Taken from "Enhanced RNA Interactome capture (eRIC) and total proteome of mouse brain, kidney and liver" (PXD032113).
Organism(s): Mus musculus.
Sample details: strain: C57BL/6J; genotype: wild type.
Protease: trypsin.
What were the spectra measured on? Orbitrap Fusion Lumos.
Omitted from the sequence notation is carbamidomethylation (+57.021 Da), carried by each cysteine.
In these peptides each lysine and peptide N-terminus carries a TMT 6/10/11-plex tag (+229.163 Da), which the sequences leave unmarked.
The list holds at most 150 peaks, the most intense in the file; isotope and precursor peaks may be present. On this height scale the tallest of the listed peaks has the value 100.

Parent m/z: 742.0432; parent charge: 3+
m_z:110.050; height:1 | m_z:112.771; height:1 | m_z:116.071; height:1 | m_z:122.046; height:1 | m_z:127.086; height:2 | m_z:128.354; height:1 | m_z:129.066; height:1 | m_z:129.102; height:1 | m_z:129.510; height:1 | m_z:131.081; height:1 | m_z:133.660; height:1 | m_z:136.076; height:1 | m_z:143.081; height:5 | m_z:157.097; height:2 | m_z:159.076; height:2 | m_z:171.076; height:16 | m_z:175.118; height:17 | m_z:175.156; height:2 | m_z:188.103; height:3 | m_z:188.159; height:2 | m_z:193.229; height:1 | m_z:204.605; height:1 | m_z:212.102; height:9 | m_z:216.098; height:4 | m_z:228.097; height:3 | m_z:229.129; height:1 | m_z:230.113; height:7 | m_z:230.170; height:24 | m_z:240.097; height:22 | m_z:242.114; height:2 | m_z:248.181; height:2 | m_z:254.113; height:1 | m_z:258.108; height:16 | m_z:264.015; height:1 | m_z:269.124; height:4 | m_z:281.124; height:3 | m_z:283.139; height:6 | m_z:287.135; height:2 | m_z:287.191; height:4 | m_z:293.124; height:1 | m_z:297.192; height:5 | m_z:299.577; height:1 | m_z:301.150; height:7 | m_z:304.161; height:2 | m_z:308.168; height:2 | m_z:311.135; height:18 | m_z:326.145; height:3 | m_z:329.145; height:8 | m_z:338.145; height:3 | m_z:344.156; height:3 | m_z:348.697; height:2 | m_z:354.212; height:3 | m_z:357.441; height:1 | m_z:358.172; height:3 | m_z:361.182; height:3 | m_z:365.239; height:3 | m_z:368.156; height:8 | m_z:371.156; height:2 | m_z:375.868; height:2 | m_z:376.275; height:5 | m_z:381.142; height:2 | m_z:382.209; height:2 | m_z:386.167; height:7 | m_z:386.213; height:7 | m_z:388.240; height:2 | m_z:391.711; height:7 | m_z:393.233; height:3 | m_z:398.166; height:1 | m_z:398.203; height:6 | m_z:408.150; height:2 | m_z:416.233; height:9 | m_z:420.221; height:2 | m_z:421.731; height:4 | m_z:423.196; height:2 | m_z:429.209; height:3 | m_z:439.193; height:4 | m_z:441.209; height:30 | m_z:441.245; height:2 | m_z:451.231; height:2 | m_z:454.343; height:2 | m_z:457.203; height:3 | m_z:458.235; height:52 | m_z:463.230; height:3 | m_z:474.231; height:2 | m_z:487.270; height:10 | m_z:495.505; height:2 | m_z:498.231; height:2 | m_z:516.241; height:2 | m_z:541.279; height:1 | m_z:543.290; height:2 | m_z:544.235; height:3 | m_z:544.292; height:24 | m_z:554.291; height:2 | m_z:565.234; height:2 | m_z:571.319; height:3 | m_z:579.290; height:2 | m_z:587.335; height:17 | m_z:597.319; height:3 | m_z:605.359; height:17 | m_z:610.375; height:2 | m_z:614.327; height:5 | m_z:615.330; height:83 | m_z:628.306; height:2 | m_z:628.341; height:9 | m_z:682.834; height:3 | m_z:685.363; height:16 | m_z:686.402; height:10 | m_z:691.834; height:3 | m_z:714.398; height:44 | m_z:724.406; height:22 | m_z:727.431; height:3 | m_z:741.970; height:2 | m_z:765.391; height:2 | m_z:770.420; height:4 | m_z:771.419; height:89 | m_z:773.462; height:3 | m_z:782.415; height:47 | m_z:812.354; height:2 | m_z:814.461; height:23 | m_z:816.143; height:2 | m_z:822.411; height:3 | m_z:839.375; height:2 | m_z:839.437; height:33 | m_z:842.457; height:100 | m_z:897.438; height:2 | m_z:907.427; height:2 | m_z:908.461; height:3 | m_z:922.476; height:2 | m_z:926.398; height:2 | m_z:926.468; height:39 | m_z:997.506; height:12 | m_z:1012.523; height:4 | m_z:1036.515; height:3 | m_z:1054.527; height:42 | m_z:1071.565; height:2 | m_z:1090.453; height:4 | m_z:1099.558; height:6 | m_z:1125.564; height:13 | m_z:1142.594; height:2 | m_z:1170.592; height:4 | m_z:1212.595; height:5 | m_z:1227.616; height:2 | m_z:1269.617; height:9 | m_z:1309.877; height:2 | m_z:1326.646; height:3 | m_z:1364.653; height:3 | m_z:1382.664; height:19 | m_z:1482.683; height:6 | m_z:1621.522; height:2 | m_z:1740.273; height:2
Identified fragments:
- 175.118: y1 +R
- 304.161: y2 +E
- 361.182: y3 +G
- 458.235: y4 +P
- 571.319: y5 +L
- 628.341: y6 +G
- 685.363: y7 +G
- 782.415: y8 +P
- 391.711: y8++
- 839.437: y9 +G
- 420.221: y9++
- 926.468: y10 +S
- 997.506: y11 +A
- 1054.527: y12 +G
- 1125.564: y13 +A
- 1212.595: y14 +S
- 1269.617: y15 +G
- 1382.664: y16 +P[Oxidation]
- 691.834: y16++
- 287.191: b1 +G
- 416.233: b2 +E
- 487.270: b3 +A
- 544.292: b4 +G
- 615.330: b5 +A
- 714.398: b6 +V
- 771.419: b7 +G
- 842.457: b8 +A
- 1012.523: b10 +P[Oxidation]G
- 1099.558: b11 +S
- 1170.592: b12 +A
- 1227.616: b13 +G
- 287.135: y2-NH3
- 344.156: y3-NH3
- 441.209: y4-NH3
- 554.291: y5-NH3
- 765.391: y8-NH3
- 822.411: y9-NH3
- 908.461: y10-H2O
- 1036.515: y12-H2O
- 1364.653: y16-H2O
- 682.834: y16-H2O++
- 597.319: b5-H2O
- 388.240: a2
- 587.335: a5
- 686.402: a6
- 814.461: a8
- 1071.565: a11
- 1142.594: a12
- 129.066: int(AG)
- 129.102: int(VG-CO)
- 131.081: int(SA-CO)
- 143.081: int(P[Oxidation]G-CO)
- 157.097: int(VG)
- 159.076: int(SA)
- 171.076: int(P[Oxidation]G)
- 212.102: int(GPG)
- 216.098: int(GSA)
- 240.097: int(EAG-H2O)
- 242.114: int(GAP[Oxidation])
- 258.108: int(EAG)
- 269.124: int(GPGG)
- 329.145: int(EAGA)
- 386.167: int(P[Oxidation]GSAG)
- 457.203: int(P[Oxidation]GSAGA)
- 230.170: whole tag
Leading candidate: GEAGAVGAP[Oxidation]GSAGASGPGGLPGER
Posterior probability: 0.90
Modified residues: oxidation on P9
Precursor mass error: -0.2 ppm
Share of listed intensity explained: 78%
Backbone bonds with an ion: 23 of 23
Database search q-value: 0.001
Protein match: Collagen alpha-2(I) chain (Col1a2, Q01149)
Organism: Mus musculus
Precursor neutral mass: 2223.108 Da
Order not fixed by the main ion series: none